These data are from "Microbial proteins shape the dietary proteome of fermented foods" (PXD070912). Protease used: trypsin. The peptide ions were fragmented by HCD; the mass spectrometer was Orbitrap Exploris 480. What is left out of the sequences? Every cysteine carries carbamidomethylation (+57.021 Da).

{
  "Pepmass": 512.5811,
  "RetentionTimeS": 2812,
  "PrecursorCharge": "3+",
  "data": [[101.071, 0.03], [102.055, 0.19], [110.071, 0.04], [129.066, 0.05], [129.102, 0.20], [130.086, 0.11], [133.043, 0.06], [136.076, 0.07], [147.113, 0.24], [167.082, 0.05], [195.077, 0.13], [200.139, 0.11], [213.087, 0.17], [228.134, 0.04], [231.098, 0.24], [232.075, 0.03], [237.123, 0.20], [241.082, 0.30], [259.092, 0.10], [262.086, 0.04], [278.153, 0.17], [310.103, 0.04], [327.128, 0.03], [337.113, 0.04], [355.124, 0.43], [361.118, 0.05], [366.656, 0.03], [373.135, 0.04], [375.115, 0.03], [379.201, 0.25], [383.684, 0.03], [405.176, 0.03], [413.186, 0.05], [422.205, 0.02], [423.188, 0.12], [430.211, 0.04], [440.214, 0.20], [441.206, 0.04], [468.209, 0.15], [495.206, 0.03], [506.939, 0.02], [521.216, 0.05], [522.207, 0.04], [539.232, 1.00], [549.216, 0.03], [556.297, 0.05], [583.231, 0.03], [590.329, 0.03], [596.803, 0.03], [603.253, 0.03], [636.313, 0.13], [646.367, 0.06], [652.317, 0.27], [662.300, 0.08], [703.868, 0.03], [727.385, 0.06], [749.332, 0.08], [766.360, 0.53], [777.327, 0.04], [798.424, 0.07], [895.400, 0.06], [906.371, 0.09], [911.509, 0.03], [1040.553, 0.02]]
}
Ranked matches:
- TYCAEIAHNISTR (0.90)
Calculated mass: 1534.7198 Da
Precursor error: +1.1 ppm
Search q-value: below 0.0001
Order not shown by the fragments: T1-Y2, N9-R13
Assigned peaks: 102.06: imm E; 110.07: imm H; 133.04: imm C(cam); 136.08: imm Y; 237.12: a2+; 556.30: y10++; 590.33: y5+; 636.31: y11++; 727.39: y6+; 798.42: y7+; 911.51: y8+; 1040.55: y9+